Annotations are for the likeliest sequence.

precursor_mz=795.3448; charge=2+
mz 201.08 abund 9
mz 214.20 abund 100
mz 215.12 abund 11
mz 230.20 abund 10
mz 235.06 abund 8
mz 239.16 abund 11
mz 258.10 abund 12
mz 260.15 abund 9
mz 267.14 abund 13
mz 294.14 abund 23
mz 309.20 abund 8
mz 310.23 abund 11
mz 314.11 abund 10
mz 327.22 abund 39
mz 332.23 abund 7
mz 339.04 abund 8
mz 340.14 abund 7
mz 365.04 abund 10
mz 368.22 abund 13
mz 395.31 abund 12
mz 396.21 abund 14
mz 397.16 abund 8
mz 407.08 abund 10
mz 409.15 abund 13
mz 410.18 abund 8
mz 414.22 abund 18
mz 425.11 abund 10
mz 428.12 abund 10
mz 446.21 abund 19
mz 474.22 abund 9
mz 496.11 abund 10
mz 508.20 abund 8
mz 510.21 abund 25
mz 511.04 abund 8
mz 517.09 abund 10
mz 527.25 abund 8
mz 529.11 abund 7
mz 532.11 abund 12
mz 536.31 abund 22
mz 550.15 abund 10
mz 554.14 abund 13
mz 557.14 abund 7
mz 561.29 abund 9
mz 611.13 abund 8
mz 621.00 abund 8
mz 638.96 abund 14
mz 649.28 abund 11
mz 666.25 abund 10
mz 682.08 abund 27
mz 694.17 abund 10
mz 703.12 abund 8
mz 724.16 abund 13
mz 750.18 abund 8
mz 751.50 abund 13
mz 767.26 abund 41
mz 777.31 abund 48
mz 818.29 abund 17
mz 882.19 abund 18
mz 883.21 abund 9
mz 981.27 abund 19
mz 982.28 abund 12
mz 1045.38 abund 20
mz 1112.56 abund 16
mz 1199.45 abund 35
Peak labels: 214.20 = b2, 294.14 = y2, 309.20 = b3-H2O, 310.23 = b3-NH3, 327.22 = b3, 396.21 = b4-H2O, 409.15 = y3, 414.22 = b4, 510.21 = y4, 511.04 = y4 isotope, 527.25 = b5-H2O, 767.26 = y6, 882.19 = y7, 883.21 = y7 isotope, 1045.38 = y8
Interpretation: NVISMYDQETDM[Oxidation]K, 99%
Modified residues: oxidation on M12 | Monoisotopic mass: 1588.6749 Da | Error: +0.1 ppm | From protein: Immunity protein YqcF (yqcF, P45941) | Organism: Bacillus subtilis | Measured neutral mass: 1588.675 Da | Stretches of unproven order: N1-V2, Q8-E9, M12-K13

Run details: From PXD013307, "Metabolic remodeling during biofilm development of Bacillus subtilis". Taxon: Bacillus subtilis subsp. subtilis NCIB 3610 = ATCC 6051 = DSM 10. Sample conditions: strain: NCIB 3610; material: pellicle biofilm cells; time: 28 h. The proteins underwent trypsin digestion. The experiment used HCD for fragmentation. Fragment tolerance: 0.5 m/z.